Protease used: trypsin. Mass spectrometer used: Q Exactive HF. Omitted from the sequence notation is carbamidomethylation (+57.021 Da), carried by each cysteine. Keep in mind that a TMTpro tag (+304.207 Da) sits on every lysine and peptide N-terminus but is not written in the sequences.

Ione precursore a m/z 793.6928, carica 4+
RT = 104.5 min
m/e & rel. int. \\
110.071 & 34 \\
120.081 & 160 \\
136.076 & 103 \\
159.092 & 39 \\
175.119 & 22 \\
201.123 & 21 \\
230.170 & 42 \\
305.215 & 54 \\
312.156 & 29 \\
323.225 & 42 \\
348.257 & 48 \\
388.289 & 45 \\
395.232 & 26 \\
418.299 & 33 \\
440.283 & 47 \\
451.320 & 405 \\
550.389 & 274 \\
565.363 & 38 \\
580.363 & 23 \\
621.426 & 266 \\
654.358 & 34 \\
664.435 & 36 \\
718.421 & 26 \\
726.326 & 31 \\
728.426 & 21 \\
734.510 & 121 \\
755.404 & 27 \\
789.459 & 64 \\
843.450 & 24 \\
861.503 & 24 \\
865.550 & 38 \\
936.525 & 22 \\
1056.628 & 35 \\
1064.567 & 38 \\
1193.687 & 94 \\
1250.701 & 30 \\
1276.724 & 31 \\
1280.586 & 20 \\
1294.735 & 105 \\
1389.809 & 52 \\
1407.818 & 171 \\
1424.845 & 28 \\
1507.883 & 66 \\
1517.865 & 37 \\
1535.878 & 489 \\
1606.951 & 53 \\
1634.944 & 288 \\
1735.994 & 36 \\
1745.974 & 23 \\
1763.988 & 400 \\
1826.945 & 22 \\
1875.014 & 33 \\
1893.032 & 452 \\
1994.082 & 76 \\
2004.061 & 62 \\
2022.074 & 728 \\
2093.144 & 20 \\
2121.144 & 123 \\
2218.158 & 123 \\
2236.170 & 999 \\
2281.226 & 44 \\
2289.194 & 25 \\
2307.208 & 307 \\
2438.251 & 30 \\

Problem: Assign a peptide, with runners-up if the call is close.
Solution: RPIAQWHTLQVEEEVDAMLAVK, firm

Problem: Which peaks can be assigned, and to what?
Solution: 110.07 -> immonium H | 159.09 -> immonium W | 305.22 -> intact tag | 451.32 -> y1 | 550.39 -> y2 | 621.43 -> y3 | 734.51 -> y4 | 865.55 -> y5 | 1056.63 -> b6 | 1193.69 -> b7 | 1276.72 -> b8-18 | 1294.74 -> b8 | 1389.81 -> b9-18 | 1407.82 -> b9 | 1507.88 -> a10 | 1517.87 -> b10-18 | 1535.88 -> b10 | 1606.95 -> a11 | 1634.94 -> b11 | 1735.99 -> a12 | 1745.97 -> b12-18 | 1763.99 -> b12 | 1875.01 -> b13-18 | 1893.03 -> b13 | 1994.08 -> a14 | 2004.06 -> b14-18 | 2022.07 -> b14 | 2093.14 -> a15 | 2121.14 -> b15 | 2218.16 -> b16-18 | 2236.17 -> b16 | 2289.19 -> b17-18 | 2307.21 -> b17 | 2438.25 -> b18

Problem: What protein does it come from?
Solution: Synaptotagmin-1 (Syt1, P21707), residues 399 to 420.

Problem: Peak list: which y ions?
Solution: y1, y2, y3, y4 and y5.

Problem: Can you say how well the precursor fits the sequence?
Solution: The mass error is +0.4 ppm, as the calculated m/z is 793.6925.

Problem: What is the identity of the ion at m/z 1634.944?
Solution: m/z 1634.944 is due to b11, that is, the first 11 residues (RPIAQWHTLQV), charge 1+.